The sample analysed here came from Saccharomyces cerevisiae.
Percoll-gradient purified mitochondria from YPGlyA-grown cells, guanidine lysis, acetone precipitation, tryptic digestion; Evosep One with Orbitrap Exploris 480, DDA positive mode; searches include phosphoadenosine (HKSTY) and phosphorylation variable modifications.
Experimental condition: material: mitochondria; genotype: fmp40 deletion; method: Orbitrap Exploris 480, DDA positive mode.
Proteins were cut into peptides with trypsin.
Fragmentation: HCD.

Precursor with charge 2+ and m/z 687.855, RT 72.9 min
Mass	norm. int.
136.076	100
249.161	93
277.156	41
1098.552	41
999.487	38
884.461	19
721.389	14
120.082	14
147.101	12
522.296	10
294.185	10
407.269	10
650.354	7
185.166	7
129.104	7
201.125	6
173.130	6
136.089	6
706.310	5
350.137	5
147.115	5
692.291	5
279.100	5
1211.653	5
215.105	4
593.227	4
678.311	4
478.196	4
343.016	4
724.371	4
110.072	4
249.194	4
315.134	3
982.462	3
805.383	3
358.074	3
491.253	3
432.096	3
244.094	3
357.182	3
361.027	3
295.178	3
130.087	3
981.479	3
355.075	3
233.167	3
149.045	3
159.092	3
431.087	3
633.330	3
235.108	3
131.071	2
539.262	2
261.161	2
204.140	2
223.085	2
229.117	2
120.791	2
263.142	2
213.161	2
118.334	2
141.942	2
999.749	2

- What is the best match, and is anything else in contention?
  YLVDYAQDLFK
Conf.: secure

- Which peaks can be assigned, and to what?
  imm. F 120.082
y1-H2O 129.104
y1-NH3 130.087
imm. Y 136.076
y1 147.115
internal LV-CO 185.166
internal LV 213.161
internal VD 215.105
internal LF-CO 233.167
internal YA 235.108
internal QD 244.094
a2 249.161
internal LF 261.161
b2 277.156
internal DY 279.100
y2 294.185
internal AQD 315.134
internal DYA 350.137
internal QDL 357.182
y3 407.269
internal DYAQ 478.196
b4 491.253
y4 522.296
y5-NH3 633.330
y5 650.354
y6 721.389
y7 884.461
y8-H2O 981.479
y8-NH3 982.462
y8 999.487
y9 1098.552
y10 1211.653